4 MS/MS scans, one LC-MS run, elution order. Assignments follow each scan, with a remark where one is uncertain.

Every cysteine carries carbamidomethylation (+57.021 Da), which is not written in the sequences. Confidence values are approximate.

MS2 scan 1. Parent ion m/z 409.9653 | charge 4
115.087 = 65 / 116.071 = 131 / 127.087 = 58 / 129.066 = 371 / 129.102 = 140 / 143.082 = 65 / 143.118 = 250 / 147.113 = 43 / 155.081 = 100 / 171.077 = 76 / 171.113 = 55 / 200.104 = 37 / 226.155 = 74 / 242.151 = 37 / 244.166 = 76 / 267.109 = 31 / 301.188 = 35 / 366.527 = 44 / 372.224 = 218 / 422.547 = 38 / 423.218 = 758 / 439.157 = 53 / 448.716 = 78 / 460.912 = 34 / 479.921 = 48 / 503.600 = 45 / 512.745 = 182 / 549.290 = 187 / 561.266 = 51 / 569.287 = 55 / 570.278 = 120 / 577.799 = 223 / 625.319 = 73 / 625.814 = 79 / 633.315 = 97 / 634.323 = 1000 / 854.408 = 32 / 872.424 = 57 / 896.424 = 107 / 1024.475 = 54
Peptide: GAAGLP[Oxidation]GPKGDRGDAGPK (high)
Order taken from the database: G1-A2, P8-K9, G10-D14
What each peak is:
internal AA-CO: 115.09
internal GP-CO: 127.09
b2: 129.07
y1-H2O: 129.10
internal AA: 143.08
internal GL-CO: 143.12
y1: 147.11
internal GP: 155.08
internal P[Oxidation]G: 171.08
internal GL: 171.11
b3: 200.10
y2-H2O: 226.16
internal AGL: 242.15
y2: 244.17
y3: 301.19
y11+++: 366.53
y4: 372.22
b14+++: 422.55
y13+++: 423.22
y14+++: 460.91
y15+++: 479.92
y16+++: 503.60
y11++: 549.29
y12-NH3++: 569.29
y12++: 577.80
y13-H2O++: 625.32
y13-NH3++: 625.81
b14++: 633.32
y13++: 634.32
y9-H2O: 854.41
y9: 872.42

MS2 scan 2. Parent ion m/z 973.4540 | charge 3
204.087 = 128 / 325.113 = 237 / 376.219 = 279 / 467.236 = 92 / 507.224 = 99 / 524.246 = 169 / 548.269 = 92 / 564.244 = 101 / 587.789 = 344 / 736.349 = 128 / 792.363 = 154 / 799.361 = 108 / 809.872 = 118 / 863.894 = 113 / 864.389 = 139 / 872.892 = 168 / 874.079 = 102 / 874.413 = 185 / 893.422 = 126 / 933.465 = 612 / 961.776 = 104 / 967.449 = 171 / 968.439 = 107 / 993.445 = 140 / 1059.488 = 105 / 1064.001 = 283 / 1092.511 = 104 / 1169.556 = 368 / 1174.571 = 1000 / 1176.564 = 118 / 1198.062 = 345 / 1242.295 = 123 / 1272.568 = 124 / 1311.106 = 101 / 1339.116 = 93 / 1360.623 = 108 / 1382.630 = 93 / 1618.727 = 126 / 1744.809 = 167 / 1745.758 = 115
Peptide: GPSGPQGPGGPP[Oxidation]GP[Oxidation]KGNSGEP[Oxidation]GAP[Oxidation]GSKGDTGAK (very low) / GPSGPQGPGGP[Oxidation]P[Oxidation]GPKGNSGEP[Oxidation]GAP[Oxidation]GSKGDTGAK (very low)
What each peak is, taking the likeliest candidate:
y4: 376.22
y10++: 467.24
b6-NH3: 507.22
b6: 524.25
y6: 548.27
b7-NH3: 564.24
y13++: 587.79
b17++: 736.35
b10: 792.36
b19-H2O++: 799.36
y18++: 809.87
b20-H2O++: 863.89
b20-NH3++: 864.39
b20++: 872.89
y10: 933.47
p-H2O+++: 967.45
b23++: 993.45
b13: 1059.49
y23++: 1064.00
y24++: 1092.51
y26++: 1169.56
y13: 1174.57
y27++: 1198.06
y30++: 1339.12
y15: 1360.62
y31++: 1382.63
y18: 1618.73
b20: 1744.81

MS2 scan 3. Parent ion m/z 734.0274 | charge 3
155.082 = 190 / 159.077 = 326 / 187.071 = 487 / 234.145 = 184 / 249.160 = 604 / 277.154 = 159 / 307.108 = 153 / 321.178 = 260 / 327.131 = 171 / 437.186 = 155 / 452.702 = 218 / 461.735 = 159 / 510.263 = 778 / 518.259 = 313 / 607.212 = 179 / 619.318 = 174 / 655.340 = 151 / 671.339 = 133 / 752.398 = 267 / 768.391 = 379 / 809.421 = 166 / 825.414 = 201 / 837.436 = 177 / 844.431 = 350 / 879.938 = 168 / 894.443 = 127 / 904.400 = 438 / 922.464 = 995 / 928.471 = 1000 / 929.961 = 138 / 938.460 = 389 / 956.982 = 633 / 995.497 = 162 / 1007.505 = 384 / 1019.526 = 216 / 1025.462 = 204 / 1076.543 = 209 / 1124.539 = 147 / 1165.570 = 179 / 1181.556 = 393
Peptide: GETGPAGRP[Oxidation]GEVGPPGPP[Oxidation]GPAGEK (low) / GETGPAGRP[Oxidation]GEVGPP[Oxidation]GPPGPAGEK (very low)
What each peak is, taking the likeliest candidate:
internal GP: 155.08
a2: 159.08
b2: 187.07
b4-H2O: 327.13
y10++: 461.74
y11++: 510.26
y7: 671.34
y8: 768.39
y9: 825.41
y18++: 844.43
y19++: 879.94
y10: 922.46
y20++: 928.47
y21++: 956.98
y22++: 1007.51
y11: 1019.53
b11: 1025.46
y12: 1076.54
b12: 1124.54
b13: 1181.56

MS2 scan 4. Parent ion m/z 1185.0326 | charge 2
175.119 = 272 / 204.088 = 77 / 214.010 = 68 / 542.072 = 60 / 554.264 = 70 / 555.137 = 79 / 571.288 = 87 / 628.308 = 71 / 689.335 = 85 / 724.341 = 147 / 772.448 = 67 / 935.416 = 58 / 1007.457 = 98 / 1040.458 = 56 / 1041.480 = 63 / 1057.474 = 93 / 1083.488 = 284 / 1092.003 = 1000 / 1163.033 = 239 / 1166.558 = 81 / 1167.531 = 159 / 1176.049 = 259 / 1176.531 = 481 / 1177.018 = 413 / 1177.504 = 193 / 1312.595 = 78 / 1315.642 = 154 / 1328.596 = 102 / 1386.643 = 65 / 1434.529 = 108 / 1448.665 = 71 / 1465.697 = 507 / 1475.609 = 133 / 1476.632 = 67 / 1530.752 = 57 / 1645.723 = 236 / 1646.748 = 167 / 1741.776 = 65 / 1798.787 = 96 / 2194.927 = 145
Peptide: GEP[Oxidation]GPGGRP[Oxidation]GFP[Oxidation]GTP[Oxidation]GMQGPP[Oxidation]GER (very low) / GEPGP[Oxidation]GGRP[Oxidation]GFP[Oxidation]GTP[Oxidation]GMQGPP[Oxidation]GER (very low)
What each peak is, taking the likeliest candidate:
y1: 175.12
y5-NH3: 554.26
y5: 571.29
y6: 628.31
b8: 724.34
y10-NH3: 1040.46
b11: 1041.48
y10: 1057.47
y22-NH3++: 1083.49
y22++: 1092.00
p-NH3++: 1176.53
b14: 1312.60
y13: 1328.60
y16: 1645.72
b18: 1741.78
b19: 1798.79

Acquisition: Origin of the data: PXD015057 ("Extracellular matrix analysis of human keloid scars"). Organism: Homo sapiens. The sample: material: dermis (de-epithelialized skin); extract: 0.5 M sodium chloride (loosely bound ECM fraction). Proteins were proteolysed with trypsin. Analysis was carried out on Q Exactive.